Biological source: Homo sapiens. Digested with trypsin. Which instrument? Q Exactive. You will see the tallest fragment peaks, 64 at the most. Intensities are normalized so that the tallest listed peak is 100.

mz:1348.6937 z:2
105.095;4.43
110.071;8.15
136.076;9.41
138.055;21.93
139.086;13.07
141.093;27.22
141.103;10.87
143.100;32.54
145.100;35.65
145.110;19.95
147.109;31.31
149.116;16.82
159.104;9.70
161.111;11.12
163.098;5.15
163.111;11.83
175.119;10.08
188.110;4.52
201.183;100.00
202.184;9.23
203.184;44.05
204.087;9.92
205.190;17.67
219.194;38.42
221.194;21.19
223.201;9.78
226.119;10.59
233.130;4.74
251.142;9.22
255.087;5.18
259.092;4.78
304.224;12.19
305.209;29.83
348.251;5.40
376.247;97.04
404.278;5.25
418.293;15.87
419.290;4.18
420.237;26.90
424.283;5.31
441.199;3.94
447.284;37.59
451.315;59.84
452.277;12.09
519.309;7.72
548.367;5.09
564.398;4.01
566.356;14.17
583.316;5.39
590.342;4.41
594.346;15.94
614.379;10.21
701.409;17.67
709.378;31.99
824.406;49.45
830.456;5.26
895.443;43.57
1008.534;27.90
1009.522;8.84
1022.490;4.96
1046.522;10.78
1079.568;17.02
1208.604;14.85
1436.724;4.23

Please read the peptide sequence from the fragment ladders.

A precursor at m/z 1348.6937 with charge 2+ means a neutral mass of 2695.373 Da.

y-ion ladder, read starting at the C-terminus, from H2O plus a proton (19.018):
y1 451.315: +432.297 = K(+304.21)
y2 614.379: +163.064 = Y
y3 701.409: +87.030 = S
y4 830.456: +129.047 = E
y6 1046.522: +216.066 = a gap consistent with D + T, or E + S
What is left from the last y ion to MH+: 1649.86 = an unresolved gap

b ladder from the N-terminus, baseline proton = 1.007:
b1 376.247: +375.240 = A with the terminal +304.21
b2 447.284: +71.037 = A
b3 594.346: +147.062 = F
b4 709.378: +115.032 = D
b5 824.406: +115.028 = D
b6 895.443: +71.037 = A
b7 1008.534: +113.091 = L/I
b8 1079.568: +71.034 = A
b9 1208.604: +129.036 = E
b11 1436.724: +228.120 = a gap consistent with D + L/I, or E + V

Joining the ladders at b 1436.724 and y 1046.522: 214.14 = a gap consistent with L/I + T

So far the sequence reads (+304.21)-AAFDDALAE[gap 228.120][gap 214.14][gap 216.066]ESYK(+304.21), with masses in place of the unread parts. Read L as L or I.

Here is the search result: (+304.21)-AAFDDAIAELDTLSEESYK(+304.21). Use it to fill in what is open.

228.120 = LD (calculated 228.111)
214.14 = TL (calculated 214.132)
216.066 = SE (calculated 216.075)
Its calculated mass is 2695.369 Da, and the precursor gives 2695.373.

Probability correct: 99%
Peak labels:
451.315	y1+
614.379	y2+
701.409	y3+
830.456	y4+
1046.522	y6+
376.247	b1+
447.284	b2+
594.346	b3+
709.378	b4+
824.406	b5+
895.443	b6+
1008.534	b7+
1079.568	b8+
1208.604	b9+
1436.724	b11+
348.251	a1+
419.290	a2+
566.356	a3+
259.092	EE internal
136.076	imm. Y
305.209	tag ion